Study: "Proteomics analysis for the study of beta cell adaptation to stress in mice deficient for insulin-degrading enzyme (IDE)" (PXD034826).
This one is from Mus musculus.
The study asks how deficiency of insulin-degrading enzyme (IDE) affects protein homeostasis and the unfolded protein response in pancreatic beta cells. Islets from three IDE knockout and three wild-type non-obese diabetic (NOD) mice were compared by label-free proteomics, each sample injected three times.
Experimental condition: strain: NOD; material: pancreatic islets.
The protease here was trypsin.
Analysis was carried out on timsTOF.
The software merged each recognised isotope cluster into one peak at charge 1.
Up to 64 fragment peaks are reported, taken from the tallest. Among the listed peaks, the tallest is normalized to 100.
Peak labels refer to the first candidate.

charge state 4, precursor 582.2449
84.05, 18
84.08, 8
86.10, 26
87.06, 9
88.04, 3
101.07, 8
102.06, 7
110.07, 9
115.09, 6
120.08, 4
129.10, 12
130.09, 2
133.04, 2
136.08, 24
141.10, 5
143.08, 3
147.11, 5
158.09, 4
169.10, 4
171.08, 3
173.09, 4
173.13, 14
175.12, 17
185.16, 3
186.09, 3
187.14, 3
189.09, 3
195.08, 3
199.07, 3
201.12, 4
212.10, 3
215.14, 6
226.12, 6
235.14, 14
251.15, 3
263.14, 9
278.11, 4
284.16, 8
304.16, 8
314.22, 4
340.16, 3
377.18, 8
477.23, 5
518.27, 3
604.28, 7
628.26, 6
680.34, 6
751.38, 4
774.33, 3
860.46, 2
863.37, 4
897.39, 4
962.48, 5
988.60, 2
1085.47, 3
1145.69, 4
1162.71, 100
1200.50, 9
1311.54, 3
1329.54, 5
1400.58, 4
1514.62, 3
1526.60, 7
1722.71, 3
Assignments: y_1 = 175.12; y_10++ = 628.26; b_3++ = 212.10; b_5 = 680.34; b_7 = 897.39; y_1-NH3 = 158.09; imm(E-H2O) = 84.05; imm(L/I) = 86.10; imm(D) = 88.04; imm(Q) = 101.07; imm(E) = 102.06; imm(H) = 110.07; imm(C(cam)) = 133.04; imm(Y) = 136.08
Peptide candidates:
  (cam)-DLHRTGC(cam)SSYC(cam)GQEAEQDR (outside chance)
  DLH(cam)RTGC(cam)SSYC(cam)GQEAEQDR (outside chance)
Measured neutral mass: 2324.950 Da